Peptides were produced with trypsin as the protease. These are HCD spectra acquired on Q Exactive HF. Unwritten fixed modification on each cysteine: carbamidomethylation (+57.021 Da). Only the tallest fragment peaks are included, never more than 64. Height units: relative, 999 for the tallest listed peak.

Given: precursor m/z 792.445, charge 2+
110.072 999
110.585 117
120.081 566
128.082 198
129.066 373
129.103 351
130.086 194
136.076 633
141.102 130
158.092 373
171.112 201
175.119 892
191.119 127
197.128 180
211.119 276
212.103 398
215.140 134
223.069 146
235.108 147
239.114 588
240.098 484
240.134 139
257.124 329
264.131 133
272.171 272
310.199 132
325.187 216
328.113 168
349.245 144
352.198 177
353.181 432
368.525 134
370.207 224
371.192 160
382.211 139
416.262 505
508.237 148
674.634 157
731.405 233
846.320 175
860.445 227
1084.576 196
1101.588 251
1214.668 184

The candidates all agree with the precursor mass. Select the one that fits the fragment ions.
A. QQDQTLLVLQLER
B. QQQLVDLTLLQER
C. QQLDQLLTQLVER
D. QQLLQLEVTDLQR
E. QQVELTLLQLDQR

Which one? D, QQLLQLEVTDLQR. Matches among the b and y ions: 2 for A, 2 for B, 4 for C, 8 for D and 2 for E.

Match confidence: 0.99
What each peak is: 158.09 y1-NH3, 175.12 y1, 239.11 b2-H2O, 240.10 b2-NH3, 257.12 b2, 352.20 b3-H2O, 353.18 b3-NH3, 370.21 b3, 371.19 int(QLE), 416.26 y3, 731.41 y6, 860.45 y7, 1101.59 y9, 1214.67 y10